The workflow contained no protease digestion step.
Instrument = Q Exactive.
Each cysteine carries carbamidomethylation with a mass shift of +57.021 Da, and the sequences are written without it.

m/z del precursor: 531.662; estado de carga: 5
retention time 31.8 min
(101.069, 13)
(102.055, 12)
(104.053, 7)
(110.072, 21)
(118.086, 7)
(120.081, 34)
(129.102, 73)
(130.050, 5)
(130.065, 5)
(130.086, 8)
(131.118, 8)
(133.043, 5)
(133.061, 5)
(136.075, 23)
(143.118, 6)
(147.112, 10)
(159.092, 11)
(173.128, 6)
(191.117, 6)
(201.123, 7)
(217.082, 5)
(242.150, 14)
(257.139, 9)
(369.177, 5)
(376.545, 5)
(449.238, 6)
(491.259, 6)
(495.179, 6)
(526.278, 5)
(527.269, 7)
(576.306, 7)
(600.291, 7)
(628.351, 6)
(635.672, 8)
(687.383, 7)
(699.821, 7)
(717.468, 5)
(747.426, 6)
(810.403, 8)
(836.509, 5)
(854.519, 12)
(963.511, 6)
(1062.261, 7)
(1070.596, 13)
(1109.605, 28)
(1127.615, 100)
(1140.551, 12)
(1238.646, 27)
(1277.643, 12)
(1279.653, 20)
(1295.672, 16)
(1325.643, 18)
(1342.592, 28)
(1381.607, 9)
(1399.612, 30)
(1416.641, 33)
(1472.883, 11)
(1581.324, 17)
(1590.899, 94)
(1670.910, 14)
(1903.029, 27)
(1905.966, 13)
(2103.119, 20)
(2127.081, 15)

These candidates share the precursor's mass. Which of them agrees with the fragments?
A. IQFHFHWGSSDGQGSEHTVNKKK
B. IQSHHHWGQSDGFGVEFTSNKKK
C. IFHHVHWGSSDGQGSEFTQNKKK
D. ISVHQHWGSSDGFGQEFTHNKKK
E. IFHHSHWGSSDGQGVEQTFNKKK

IQFHFHWGSSDGQGSEHTVNKKK, candidate A. The b and y ions that match come to 11 for A, 2 for B, 2 for C, 2 for D and 1 for E.

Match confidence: confident, 99%
Ions assigned:
147.112 → y1
717.468 → y6
854.519 → y7
1070.596 → y9
1127.615 → y10
376.545 → y10³⁺
242.150 → b2
526.278 → b4
810.403 → b6
1342.592 → b11
1399.612 → b12
129.102 → y1-H2O
130.086 → y1-NH3
836.509 → y7-H2O
1109.605 → y10-H2O
1238.646 → y11-NH3
1295.672 → y12-NH3
1381.607 → b12-H2O
173.128 → TV-CO internal
201.123 → TV internal
217.082 → SE internal
102.055 → imm E
110.072 → imm H
120.081 → imm F
159.092 → imm W